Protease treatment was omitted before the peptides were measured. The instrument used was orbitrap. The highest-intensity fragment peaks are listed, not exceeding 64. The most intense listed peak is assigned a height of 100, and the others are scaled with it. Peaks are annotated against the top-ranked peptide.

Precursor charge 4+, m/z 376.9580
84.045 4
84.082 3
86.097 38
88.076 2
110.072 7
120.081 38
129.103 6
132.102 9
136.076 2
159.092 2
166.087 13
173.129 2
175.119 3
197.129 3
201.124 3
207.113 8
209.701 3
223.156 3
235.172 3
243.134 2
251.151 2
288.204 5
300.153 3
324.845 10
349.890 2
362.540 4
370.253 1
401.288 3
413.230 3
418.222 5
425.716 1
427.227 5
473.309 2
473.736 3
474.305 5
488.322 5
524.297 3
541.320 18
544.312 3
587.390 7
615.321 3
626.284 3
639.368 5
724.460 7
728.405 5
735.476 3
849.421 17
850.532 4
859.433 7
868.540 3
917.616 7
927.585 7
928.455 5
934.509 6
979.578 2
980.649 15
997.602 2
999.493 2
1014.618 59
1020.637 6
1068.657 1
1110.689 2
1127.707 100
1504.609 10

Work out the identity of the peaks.
imm E-H2O at 84.045 | imm L/I at 86.097 | imm H at 110.072 | imm W at 159.092 | y1 at 175.119 | y2 at 288.204 | y3 at 401.288 | b7²⁺ at 473.736 | y4 at 488.322 | b4 at 544.312 | b6 at 859.433 | b7-H2O at 928.455 | b8-H2O at 999.493

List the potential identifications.
HRIHWESASLLR
Est. probability: 0.98
Other possibilities: none close

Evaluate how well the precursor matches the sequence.
-2.0 ppm, based on a calculated m/z of 376.9587.